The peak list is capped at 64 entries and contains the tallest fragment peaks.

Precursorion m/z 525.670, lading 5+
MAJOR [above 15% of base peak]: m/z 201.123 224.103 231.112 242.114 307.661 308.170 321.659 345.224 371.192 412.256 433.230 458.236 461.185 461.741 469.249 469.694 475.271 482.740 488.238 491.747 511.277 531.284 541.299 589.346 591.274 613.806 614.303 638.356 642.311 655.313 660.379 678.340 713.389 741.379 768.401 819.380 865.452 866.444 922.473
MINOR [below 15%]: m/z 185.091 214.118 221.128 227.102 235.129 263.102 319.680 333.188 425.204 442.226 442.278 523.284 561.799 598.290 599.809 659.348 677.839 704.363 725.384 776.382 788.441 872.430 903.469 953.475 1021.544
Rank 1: YRGQHVPGSPFQFTVGPLGEGGAHK isolated at M+1 (good, 90%)
PTMs: none
Monoisotopic mass: 2622.3092 Da
Bond coverage: 13 of 24
Neutral mass: 2623.314 Da (M+1 peak)
Order taken from the database: Y1-H5, P7-S9, P10-F11, G21-K25
Explained peaks:
- internal-SP, 185.091
- internal-TV, 201.123
- internal-PGS-H2O, 224.103
- y5++, 235.129
- internal-PGS, 242.114
- b5++, 321.659
- b6++, 371.192
- y9++, 433.230
- y10++, 461.741
- y5, 469.249
- b9-H2O++, 482.740
- b9++, 491.747
- y11++, 511.277
- y12++, 561.799
- y6, 598.290
- b11++, 613.806
- b11++ M+1, 614.303
- b5, 642.311
- y7, 655.313
- b12++, 677.839
- b12++ M+1, 678.340
- a6, 713.389
- b6, 741.379
- y8, 768.401
- y9, 865.452
- y10, 922.473
- y11, 1021.544

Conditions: The sample derives from Homo sapiens. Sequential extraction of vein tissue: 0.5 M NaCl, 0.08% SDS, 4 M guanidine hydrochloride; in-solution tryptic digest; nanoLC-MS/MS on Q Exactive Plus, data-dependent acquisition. Sample conditions: material: saphenous vein tissue; clinical group: varicose vein; extract: 4 M guanidine hydrochloride extract. Enzyme: trypsin. Fragmentation | HCD.